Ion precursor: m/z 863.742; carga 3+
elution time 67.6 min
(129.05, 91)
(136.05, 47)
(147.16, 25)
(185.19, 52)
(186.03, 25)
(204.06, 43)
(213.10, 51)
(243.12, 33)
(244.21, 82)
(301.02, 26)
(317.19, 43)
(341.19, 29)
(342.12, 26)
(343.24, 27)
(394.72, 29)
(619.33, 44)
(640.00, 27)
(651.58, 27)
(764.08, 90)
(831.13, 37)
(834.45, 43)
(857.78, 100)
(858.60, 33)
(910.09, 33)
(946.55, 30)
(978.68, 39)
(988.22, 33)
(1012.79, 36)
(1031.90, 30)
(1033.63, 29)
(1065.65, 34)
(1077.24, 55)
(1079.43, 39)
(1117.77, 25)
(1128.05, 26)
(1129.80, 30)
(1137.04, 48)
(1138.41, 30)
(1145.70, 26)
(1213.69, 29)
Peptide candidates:
- EAVHEAWAEDVDSRVNFAMDIGK - fairly high, 90%
Calculated monoisotopic mass: 2588.1966 Da | Bond coverage: 10 of 22 | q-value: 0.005
Ion assignments: {"857.78": "parent-H2O^3", "129.05": "y1-H2O", "764.08": "y20^3", "1077.24": "y19^2", "1137.04": "b20^2", "619.33": "y11^2 or b11^2", "317.19": "y3", "204.06": "y2", "978.68": "b17^2", "1079.43": "b19^2", "1012.79": "y18^2", "1138.41": "b10", "651.58": "y17^3", "1145.70": "y20^2", "1128.05": "b20-H2O^2", "147.16": "y1"}

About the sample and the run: Taxon: Xenopus laevis. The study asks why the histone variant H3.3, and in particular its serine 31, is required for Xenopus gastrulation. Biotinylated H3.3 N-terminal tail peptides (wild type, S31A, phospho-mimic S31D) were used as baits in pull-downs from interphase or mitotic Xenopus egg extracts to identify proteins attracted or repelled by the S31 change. Recorded for this sample: material: egg extract; extract: biotinylated H3.3 N-terminal tail peptide pull-down, streptavidin beads. enzyme=trypsin. Acquired on Orbitrap Fusion with HCD. MS2 resolution: low (0.5 m/z tolerance).